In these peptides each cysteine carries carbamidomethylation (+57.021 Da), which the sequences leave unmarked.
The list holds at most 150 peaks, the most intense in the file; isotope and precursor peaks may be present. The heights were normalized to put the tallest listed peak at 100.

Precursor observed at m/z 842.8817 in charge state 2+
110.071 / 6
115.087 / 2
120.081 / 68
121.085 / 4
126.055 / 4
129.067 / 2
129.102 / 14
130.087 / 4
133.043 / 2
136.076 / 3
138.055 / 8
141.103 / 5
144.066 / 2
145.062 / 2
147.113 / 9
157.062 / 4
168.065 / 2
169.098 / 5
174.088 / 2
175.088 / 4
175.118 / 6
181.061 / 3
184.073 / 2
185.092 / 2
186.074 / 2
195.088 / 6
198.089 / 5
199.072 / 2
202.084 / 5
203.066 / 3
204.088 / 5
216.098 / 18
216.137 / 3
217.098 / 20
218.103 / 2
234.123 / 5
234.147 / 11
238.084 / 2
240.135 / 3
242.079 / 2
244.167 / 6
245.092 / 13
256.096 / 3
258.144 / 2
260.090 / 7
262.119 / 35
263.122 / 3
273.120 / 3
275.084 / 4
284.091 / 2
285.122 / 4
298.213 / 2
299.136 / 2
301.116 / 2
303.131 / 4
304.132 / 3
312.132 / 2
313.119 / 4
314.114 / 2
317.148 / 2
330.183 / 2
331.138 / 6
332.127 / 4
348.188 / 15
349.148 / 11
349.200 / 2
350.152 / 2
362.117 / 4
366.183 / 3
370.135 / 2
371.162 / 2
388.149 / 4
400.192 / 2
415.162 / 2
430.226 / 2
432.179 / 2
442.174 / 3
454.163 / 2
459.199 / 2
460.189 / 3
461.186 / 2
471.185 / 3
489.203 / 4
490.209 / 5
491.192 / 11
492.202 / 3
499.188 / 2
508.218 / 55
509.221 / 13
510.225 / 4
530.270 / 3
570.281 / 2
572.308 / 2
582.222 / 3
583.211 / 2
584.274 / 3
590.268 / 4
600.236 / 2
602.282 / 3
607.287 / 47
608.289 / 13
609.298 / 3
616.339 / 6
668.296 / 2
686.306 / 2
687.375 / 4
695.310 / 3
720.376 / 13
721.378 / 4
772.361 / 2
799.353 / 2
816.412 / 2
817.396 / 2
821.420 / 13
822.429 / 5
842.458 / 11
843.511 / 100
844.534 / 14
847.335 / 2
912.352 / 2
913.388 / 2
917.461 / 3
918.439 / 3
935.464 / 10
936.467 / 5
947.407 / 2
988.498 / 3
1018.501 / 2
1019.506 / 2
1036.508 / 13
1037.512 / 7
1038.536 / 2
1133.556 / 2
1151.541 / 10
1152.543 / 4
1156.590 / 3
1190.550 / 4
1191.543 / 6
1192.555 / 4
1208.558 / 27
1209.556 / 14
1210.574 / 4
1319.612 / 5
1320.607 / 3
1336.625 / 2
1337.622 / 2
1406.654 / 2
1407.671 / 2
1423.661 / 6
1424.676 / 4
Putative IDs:
- FNSQGDTNTIVCNSK	0.99
Modified residues: only the fixed ones
Matched intensity: 60%
Bond coverage: 13 of 14
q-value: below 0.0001
From protein: Galectin (LGALS1, G1TPZ1)
Location: 49-63
Organism: Oryctolagus cuniculus
Precursor neutral mass: 1683.749 Da
Identified fragments:
y1+	147.113
y2+	234.147
y3+	348.188
y4+	508.218
y5+	607.287
y6+	720.376
y7+	821.420
y8+	935.464
y9+	1036.508
y10+	1151.541
y11+	1208.558
y12+	1336.625
y13+	1423.661
b2+	262.119
b3+	349.148
y1-H2O+	129.102
y1-NH3+	130.087
y2-H2O+	216.137
y3-H2O+	330.183
y4-H2O+	490.209
y4-NH3+	491.192
y5-NH3+	590.268
y8-H2O+	917.461
y8-NH3+	918.439
y9-H2O+	1018.501
y11-H2O+	1190.550
y11-NH3+	1191.543
b2-NH3+	245.092
b3-H2O+	331.138
b3-NH3+	332.127
b4-H2O+	459.199
b4-NH3+	460.189
a2+	234.123
internal-NS-CO	174.088
internal-NS-H2O	184.073
internal-SQ-H2O	198.089
internal-NS	202.084
internal-SQ	216.098
internal-SQG	273.120
internal-TNT-H2O	299.136
internal-QGD	301.116
internal-TNT	317.148
internal-CNS	362.117
internal-SQGD	388.149
internal-VCNS	461.186
imm(F)	120.081
imm(C(cam))	133.043
imm(F) isotope	121.085
b2+ isotope	263.122
b3+ isotope	350.152
y4+ isotope	509.221
y4+ 2nd isotope	510.225
y5+ isotope	608.289
y5+ 2nd isotope	609.298
y6+ isotope	721.378
y7+ isotope	822.429
y8+ isotope	936.467
y9-H2O+ isotope	1019.506
y9+ isotope	1037.512
y10+ isotope	1152.543
y11-NH3+ isotope	1192.555
y11+ isotope	1209.556
y12+ isotope	1337.622
y13+ isotope	1424.676

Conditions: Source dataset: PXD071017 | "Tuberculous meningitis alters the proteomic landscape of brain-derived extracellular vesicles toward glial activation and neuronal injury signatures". Taxon: Oryctolagus cuniculus. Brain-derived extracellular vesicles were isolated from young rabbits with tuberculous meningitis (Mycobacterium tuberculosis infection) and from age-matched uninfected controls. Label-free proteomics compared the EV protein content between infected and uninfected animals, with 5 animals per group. The sample: material: brain-derived extracellular vesicles. Cleaved with trypsin. The instrument used was Orbitrap Exploris 240.